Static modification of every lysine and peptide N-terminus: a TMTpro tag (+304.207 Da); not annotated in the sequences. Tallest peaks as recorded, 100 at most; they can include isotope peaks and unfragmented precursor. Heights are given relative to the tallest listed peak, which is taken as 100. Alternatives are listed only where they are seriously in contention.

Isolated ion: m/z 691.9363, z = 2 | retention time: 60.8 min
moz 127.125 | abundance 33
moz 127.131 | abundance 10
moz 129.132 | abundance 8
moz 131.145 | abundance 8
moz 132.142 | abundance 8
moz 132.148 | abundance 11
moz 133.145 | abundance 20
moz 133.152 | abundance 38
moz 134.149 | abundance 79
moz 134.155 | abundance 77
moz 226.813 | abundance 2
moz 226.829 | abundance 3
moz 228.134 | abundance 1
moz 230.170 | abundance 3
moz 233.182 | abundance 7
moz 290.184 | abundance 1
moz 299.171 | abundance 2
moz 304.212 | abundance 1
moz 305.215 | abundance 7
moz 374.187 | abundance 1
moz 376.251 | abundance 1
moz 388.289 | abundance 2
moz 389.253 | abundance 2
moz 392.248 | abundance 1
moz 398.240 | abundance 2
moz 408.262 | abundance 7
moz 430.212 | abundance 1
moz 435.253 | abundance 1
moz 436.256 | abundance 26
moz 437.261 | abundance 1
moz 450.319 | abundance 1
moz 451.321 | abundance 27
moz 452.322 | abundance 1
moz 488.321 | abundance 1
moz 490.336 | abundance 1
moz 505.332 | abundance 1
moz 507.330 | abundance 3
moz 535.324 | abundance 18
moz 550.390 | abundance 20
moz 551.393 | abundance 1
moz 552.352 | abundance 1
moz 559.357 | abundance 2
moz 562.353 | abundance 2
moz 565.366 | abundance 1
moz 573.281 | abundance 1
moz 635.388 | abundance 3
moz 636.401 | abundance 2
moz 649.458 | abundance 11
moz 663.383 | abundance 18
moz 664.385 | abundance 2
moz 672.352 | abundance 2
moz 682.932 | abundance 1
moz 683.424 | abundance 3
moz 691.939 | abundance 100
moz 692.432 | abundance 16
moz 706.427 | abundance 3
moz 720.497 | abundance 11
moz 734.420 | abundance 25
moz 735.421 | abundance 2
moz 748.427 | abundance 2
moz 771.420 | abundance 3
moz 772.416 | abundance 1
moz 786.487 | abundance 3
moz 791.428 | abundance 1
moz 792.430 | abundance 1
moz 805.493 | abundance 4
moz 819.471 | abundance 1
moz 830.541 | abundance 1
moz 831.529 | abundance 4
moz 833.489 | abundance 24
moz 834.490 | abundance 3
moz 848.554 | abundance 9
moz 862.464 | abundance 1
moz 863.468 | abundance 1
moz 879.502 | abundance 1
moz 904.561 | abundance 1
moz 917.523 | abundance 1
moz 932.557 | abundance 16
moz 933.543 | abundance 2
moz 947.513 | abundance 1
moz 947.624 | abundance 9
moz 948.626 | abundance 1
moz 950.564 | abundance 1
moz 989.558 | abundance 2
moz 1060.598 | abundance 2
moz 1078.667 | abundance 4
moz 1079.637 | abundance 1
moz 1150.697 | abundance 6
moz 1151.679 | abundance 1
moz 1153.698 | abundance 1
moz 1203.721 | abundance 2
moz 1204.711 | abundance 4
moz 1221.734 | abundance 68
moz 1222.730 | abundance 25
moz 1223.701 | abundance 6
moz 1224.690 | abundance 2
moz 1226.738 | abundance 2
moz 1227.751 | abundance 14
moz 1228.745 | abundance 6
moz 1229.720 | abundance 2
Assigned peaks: [(451.321, "y1"), (550.390, "y2"), (649.458, "y3"), (720.497, "y4"), (848.554, "y5"), (947.624, "y6"), (436.256, "b1"), (535.324, "b2"), (663.383, "b3"), (734.420, "b4"), (833.489, "b5"), (932.557, "b6"), (831.529, "y5-NH3"), (408.262, "a1"), (507.330, "a2"), (635.388, "a3"), (706.427, "a4"), (805.493, "a5"), (904.561, "a6"), (682.932, "parent-H2O^2"), (683.424, "parent-NH3^2"), (691.939, "parent^2"), (228.134, "int VQ"), (299.171, "int VQA"), (398.240, "int VQAV"), (305.215, "cleaved tag"), (127.125, "reporter"), (127.131, "reporter"), (129.132, "reporter"), (131.145, "reporter"), (132.142, "reporter"), (132.148, "reporter"), (133.145, "reporter"), (133.152, "reporter"), (134.149, "reporter"), (134.155, "reporter"), (437.261, "b1 M+1"), (452.322, "y1 M+1"), (551.393, "y2 M+1"), (664.385, "b3 M+1"), (735.421, "b4 M+1"), (834.490, "b5 M+1"), (948.626, "y6 M+1")]
Possible sequences:
#1 MVQAVVK [99%]
PTMs: only the fixed ones
Elemental formula: C50[13C]14H113N11[15N]4O15S
Calculated mass: 1381.8612 Da
Cleavages seen: 6 of 6
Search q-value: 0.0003
From protein: Chromosome partitioning protein (parB, Q6MGM0)
Residues: 263-269
Protein's organism: Bdellovibrio bacteriovorus
Measured neutral mass: 1381.858 Da

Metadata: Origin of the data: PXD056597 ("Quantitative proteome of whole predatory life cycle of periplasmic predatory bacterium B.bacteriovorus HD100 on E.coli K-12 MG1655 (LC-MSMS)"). The sample was prepared from Bdellovibrio bacteriovorus HD100. Experimental condition: strain: HD100 and K-12 MG1655; material: cell pellet; genotype: wild type; medium: Ca/HEPES buffer. Digestion enzyme: trypsin. The instrument in this experiment was Orbitrap Fusion Lumos.